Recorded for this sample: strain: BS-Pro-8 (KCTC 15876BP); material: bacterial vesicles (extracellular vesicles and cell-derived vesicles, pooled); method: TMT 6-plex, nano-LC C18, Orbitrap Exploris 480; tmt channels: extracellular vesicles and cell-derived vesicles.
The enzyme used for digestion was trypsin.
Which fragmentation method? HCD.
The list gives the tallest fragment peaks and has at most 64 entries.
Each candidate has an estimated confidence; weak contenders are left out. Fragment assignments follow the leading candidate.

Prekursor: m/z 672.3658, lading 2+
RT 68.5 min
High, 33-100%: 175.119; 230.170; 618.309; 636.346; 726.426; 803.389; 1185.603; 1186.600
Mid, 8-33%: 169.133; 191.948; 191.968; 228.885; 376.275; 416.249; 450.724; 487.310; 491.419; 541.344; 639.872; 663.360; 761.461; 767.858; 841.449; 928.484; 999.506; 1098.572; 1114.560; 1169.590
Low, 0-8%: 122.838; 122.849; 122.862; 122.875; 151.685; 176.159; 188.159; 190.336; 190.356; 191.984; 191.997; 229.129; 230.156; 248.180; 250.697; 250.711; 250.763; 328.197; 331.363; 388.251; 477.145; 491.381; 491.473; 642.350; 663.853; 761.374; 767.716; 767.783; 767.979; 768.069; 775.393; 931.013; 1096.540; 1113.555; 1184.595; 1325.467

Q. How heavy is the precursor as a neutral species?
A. Take the m/z, subtract 1.00728, multiply what remains by 2, and you get 1342.717 Da.

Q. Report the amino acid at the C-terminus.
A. Arginine (R)

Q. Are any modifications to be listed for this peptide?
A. Yes, the peptide bears a TMT 6/10/11-plex tag on the N-terminus.

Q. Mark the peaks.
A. 175.119: y1 | 229.129: y2-NH3 | 230.170: intact tag | 328.197: y3-NH3 | 388.251: a1 | 416.249: b1 | 541.344: y5 | 618.309: b3 | 663.360: p-H2O++ | 663.853: p-NH3++ | 726.426: y7 | 775.393: a5 | 803.389: b5 | 841.449: y8 | 928.484: y9 | 999.506: b7 | 1098.572: b8

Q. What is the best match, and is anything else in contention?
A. [TMT6plex]-WSDGQPVVAR
ID confidence: 0.99
Other contenders: nothing close